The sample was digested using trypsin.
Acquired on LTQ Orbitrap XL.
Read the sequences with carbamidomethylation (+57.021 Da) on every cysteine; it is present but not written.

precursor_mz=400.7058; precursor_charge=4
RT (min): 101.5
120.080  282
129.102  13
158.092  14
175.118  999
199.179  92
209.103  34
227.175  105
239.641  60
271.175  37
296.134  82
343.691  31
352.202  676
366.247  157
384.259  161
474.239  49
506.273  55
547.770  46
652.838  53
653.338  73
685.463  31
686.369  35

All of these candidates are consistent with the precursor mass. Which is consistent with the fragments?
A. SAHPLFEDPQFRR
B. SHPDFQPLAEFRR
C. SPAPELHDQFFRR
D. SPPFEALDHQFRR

A. In terms of matched b and y ions, the counts are 8 for A, 1 for B, 1 for C and 1 for D.

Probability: 90%
Peak identities: y1 at 175.118; y5++ at 352.202; Imm-F at 120.080; b3 at 296.134; b6 at 653.338; b5 at 506.273; y10++ at 652.838; y7++ at 474.239; y8++ at 547.770; y5-NH3 at 686.369; internal AH at 209.103; y5-NH3++ at 343.691; y1-NH3 at 158.092